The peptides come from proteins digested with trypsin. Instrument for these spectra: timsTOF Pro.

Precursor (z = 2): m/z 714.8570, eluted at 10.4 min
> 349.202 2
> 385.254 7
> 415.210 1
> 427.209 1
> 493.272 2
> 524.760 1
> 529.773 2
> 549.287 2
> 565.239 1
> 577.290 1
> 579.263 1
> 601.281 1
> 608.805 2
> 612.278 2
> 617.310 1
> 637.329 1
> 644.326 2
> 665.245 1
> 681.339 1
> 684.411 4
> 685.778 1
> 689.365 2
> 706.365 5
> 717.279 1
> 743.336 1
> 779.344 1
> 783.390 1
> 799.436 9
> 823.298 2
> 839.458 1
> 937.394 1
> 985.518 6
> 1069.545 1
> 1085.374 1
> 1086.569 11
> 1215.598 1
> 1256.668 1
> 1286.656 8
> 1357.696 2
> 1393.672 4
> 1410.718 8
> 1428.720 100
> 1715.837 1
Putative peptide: ATAEAWDNGKPIR 0.70
Fragment matches: y3+ = 385.254 | y8++ = 493.272 | b6-H2O+ = 612.278 | y6+ = 684.411 | y7+ = 799.436 | y8+ = 985.518 | y12+ = 1357.696 | parent+ = 1428.720